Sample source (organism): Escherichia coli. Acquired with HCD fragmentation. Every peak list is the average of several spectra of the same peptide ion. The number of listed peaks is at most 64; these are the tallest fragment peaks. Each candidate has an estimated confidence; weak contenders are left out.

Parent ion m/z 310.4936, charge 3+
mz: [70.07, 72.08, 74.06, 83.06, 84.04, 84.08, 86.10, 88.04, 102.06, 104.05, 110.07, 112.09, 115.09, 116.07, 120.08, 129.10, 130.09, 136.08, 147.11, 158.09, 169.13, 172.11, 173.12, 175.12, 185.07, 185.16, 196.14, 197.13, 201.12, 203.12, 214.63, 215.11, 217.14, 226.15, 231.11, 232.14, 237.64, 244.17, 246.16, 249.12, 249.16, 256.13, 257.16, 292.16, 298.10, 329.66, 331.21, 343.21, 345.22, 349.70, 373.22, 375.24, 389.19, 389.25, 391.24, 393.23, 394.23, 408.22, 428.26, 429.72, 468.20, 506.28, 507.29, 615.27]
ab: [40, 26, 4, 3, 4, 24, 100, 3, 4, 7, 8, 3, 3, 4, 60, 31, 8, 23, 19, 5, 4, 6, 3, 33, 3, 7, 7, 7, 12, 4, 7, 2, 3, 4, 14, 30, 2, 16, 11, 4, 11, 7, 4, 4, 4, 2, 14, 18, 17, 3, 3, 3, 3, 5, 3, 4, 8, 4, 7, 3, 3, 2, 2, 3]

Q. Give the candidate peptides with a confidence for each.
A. AC(cam)HGLFPK, 0.99

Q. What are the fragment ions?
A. Imm-P = 70.07 | y1^2 = 74.06 | Imm-K-NH3 = 84.08 | Imm-L/I = 86.10 | Imm-H = 110.07 | Imm-F = 120.08 | y1-H2O = 129.10 | y1-NH3 = 130.09 | y1 = 147.11 | b3^2 = 185.07 | y2-H2O = 226.15 | y2 = 244.17 | y6^2 = 349.70 | y3-H2O = 373.22 | y3 = 391.24 | y7^2 = 429.72 | C(cam)HGL internal = 468.20

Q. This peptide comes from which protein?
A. Uncharacterized protein YbjX (ybjX, P75829), residues 219 to 226.

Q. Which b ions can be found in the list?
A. b3.

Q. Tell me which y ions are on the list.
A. y1, y2, y3, y6 and y7.